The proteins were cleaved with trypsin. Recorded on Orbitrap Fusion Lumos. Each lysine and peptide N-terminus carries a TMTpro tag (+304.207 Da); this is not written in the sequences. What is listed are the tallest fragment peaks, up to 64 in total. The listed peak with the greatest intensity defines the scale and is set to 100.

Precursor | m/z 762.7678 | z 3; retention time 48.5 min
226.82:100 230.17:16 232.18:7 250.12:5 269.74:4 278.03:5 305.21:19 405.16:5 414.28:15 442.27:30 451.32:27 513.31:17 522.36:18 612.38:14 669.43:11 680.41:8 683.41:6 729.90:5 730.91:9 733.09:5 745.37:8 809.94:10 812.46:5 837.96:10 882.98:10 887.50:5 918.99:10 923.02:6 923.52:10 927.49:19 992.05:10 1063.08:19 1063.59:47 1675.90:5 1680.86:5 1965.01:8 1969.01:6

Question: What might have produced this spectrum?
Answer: {"HAVAEDKEEFAK": "99%"}

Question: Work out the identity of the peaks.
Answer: 305.21 cleaved tag; 414.28 a(1); 442.27 b(1); 451.32 y(1); 513.31 b(2); 522.36 y(2); 612.38 b(3); 669.43 y(3); 683.41 b(4); 812.46 b(5); 837.96 y(9)(2+); 882.98 b(10)(2+); 887.50 y(10)(2+); 923.02 y(11)(2+); 923.52 y(11)(2+) 13C; 927.49 b(6)

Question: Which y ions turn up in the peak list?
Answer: y1, y2, y3, y9, y10 and y11.

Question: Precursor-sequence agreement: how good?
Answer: The expected m/z is 762.7685, making the error -0.9 ppm.